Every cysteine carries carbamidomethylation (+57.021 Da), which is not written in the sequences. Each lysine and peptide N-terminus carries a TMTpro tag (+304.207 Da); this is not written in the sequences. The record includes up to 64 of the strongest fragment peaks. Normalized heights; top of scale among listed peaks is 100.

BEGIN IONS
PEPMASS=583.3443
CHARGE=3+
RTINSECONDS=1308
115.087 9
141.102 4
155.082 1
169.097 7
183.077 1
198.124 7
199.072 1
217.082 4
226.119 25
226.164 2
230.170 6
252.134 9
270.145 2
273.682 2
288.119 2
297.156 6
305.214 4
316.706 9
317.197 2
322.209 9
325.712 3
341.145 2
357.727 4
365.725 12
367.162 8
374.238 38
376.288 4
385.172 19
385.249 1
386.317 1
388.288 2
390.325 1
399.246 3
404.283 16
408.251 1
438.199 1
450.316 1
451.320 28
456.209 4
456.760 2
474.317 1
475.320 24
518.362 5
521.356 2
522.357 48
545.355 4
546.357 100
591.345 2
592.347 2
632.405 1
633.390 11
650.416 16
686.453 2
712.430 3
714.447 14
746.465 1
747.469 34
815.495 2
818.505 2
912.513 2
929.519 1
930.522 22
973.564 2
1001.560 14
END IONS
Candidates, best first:
* VAAPATDAPQAK 99%
PTMs: only the fixed ones
Molecular formula: C65[13C]14H132N16[15N]4O23
Theoretical neutral mass: 1747.0125 Da
From protein: Neural cell adhesion molecule 1 (Ncam1, P13595)
Location: 963-974
Species: Mus musculus
Precursor neutral mass: 1747.011 Da
Cleavage: one end was not made by the enzyme
Assigned peaks:
b3	546.357
y2	522.357
y4²⁺	374.238
y4	747.469
y1	451.320
internal-PQ	226.119
b2	475.320
b7	930.522
internal-PATD	385.172
y3	650.416
b1	404.283
b8	1001.560
b5	714.447
y4-NH3²⁺	365.725
y3-NH3	633.390
internal-PAT-H2O	252.134
internal-AP	169.097
internal-PQ-CO	198.124
internal-APQ	297.156
a3	518.362
internal-AP-CO	141.102
a1	376.288
intact tag	305.214
internal-PATDA	456.209
internal-TD	217.082
y3²⁺	325.712
y3-NH3²⁺	317.197
internal-PAT	270.145
internal-ATD	288.119
b7-H2O	912.513
a8	973.564
y1²⁺	226.164
b6	815.495
a5	686.453
y5	818.505
y3-H2O	632.405
internal-TD-H2O	199.072

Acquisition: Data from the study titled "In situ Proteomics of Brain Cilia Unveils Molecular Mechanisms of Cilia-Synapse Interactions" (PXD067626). The sample was prepared from Mus musculus. Recorded for this sample: extract: streptavidin-enriched biotinylated proteins; fraction: fraction 5. Digestion protease: trypsin. Fragmentation = HCD.